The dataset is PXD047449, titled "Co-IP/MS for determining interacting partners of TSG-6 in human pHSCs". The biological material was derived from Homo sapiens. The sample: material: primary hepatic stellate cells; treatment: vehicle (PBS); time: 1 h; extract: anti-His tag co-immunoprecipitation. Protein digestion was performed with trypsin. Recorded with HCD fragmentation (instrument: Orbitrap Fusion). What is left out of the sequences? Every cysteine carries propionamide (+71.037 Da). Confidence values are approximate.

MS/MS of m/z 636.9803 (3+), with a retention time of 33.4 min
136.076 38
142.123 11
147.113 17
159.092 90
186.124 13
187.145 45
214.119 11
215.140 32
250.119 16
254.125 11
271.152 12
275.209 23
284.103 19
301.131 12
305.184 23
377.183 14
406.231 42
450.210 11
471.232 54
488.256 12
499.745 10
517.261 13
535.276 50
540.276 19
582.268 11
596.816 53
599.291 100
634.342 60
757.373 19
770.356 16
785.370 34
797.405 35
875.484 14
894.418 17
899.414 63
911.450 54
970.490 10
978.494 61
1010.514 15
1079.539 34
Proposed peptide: NRAEQWNVNYVETSAK
Estimated confidence: 99%
Formula: C82H125N25O28 | Theoretical neutral mass: 1907.9126 Da | Mass error: +3.4 ppm | Matched intensity: 69% | Cleavages seen: 12 of 15 | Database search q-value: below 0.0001 | Source protein: Ras-related protein Ral-A (RALA, P11233) | Position in protein: 144-159 | Species: Homo sapiens | Observed mass: 1907.919 Da | Stretches of unproven order: N1-R2, A3-E4, S14-A15
Ions assigned:
ion	m/z
imm. Y	136.076
y1+	147.113
imm. W	159.092
int. NV-CO	186.124
int. NV	214.119
b2-NH3+	254.125
b2+	271.152
int. WN	301.131
y3+	305.184
int. VNY	377.183
y4+	406.231
b7++	450.210
b4+	471.232
b8++	499.745
y5-H2O+	517.261
y5+	535.276
b5-NH3+	582.268
b5+	599.291
y6+	634.342
a6+	757.373
b6+	785.370
y7+	797.405
y8-NH3+	894.418
b7+	899.414
y8+	911.450
y9+	1010.514